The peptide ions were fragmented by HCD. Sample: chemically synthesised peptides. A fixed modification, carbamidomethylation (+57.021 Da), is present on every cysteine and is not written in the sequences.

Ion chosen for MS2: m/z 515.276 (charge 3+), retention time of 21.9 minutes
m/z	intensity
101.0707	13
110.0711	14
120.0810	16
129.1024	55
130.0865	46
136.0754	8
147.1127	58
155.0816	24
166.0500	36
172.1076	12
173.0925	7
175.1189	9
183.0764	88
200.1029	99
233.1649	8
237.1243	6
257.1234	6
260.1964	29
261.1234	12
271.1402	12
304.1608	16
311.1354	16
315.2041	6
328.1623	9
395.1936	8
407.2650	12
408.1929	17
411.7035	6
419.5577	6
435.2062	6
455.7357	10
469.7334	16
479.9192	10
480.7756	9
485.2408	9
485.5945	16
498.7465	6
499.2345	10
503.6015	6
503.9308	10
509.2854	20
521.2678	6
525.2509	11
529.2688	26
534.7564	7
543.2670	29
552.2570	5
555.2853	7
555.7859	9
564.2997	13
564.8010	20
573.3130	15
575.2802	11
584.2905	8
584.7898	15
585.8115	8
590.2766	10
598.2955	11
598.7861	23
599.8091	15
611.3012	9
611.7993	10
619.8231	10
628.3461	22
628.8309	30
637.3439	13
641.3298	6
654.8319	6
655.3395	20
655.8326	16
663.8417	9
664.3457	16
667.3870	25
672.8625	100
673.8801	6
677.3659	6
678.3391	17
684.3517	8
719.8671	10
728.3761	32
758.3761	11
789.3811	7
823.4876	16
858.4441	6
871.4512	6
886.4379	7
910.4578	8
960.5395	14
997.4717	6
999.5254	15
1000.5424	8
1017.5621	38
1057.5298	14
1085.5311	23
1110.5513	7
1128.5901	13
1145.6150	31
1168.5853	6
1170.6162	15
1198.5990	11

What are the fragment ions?
147.11 y(1) +K; 260.20 y(2) +L; 407.27 y(3) +F; 667.39 y(5) +PY; 823.49 y(6) +R; 960.54 y(7) +H; 480.78 y(7) 2+; 1017.56 y(8) +G; 509.29 y(8) 2+; 1145.62 y(9) +Q; 573.31 y(9) 2+; 637.34 y(10) 2+ +Q; 672.86 y(11) 2+ +A; 200.10 b(2) +AQ; 271.14 b(3) +A; 129.10 y(1)-H2O; 130.09 y(1)-NH3; 1000.54 y(8)-NH3; 1128.59 y(9)-NH3; 564.80 y(9)-NH3 2+; 628.83 y(10)-NH3 2+; 664.35 y(11)-NH3 2+; 728.38 y(12)-NH3 2+; 183.08 b(2)-NH3; 172.11 a(2); 257.12 internal QQ; 261.12 internal PY; 328.16 internal QAQ; 408.19 internal PYF; 101.07 immonium Q; 110.07 immonium H; 120.08 immonium F; 136.08 immonium Y

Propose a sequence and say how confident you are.
  AQAQQGHRPYFLK, 0.99

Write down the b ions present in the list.
b2 and b3.

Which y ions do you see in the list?
y1, y2, y3, y5, y6, y7, y8, y9, y10 and y11.

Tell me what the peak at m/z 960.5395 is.
That's y(7) at m/z 960.5395, in other words the last 7 residues (HRPYFLK), charge 1+.

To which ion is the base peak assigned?
m/z 672.8625: y(11) 2+, the last 11 residues (AQQGHRPYFLK), charge 2+.